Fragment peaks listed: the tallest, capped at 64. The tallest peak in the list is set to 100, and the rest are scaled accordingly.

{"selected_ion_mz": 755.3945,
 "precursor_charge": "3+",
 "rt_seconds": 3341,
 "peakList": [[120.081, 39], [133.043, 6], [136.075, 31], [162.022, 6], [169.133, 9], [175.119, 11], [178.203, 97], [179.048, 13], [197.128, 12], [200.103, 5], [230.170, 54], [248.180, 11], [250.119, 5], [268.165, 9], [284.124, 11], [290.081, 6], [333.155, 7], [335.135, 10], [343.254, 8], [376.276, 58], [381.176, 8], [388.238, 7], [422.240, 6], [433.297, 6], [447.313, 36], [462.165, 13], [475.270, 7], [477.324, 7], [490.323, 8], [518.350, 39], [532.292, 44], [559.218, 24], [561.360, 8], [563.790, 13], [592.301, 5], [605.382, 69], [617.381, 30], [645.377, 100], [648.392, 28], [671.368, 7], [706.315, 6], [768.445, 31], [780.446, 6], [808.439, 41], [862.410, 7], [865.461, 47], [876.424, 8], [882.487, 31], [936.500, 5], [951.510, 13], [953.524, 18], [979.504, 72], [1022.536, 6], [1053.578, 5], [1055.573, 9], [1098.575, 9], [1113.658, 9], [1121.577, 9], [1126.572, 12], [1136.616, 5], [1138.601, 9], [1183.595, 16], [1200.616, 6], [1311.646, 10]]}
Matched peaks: y1 +K(+229.16) at 376.276; y2 +A at 447.313; y3 +A at 518.350; y4 +S at 605.382; y5 +Y at 768.445; y6 +N at 882.487; y7 +A at 953.524; y9 +GQ at 1138.601; b2 +(+229.16)-SA at 388.238; b3 +S at 475.270; b4 +G at 532.292; b5 +I at 645.377; b6 +Y at 808.439; b7 +G at 865.461; b8 +N at 979.504; b9 +F at 1126.572; b10 +G at 1183.595; b11 +Q at 1311.646; y7-NH3 at 936.500; y9-NH3 at 1121.577; a5 at 617.381; a6 at 780.446; a8 at 951.510; a9 at 1098.575; internal QA at 200.103; internal FGQ at 333.155; internal YGN at 335.135; imm(F) at 120.081; imm(Y) at 136.075; tag ion at 230.170
Hits:
- (+229.16)-SASGIYGNFGQANYSAAK(+229.16) 0.99
Modified residues: a TMT 6/10/11-plex tag on the N-terminus and a TMT 6/10/11-plex tag on K18; Monoisotopic mass: 2263.1639 Da; Precursor mass error: -1.0 ppm; Share of listed intensity explained: 69%; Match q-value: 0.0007; Organism: Mus musculus; Precursor neutral mass: 2263.162 Da; Order not shown by the fragments: S1-A2

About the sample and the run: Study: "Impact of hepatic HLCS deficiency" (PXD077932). Organism: Mus musculus. Recorded for this sample: run type: fraction series; material: liver; genotype: Hlcs floxed; time: 24 h fasted; tmt mix: eGFP-injected control and iCre-injected Hlcs liver knockout; fraction: 7. Digest: trypsin. The spectra come from Orbitrap Fusion Lumos, and fragmentation was by HCD.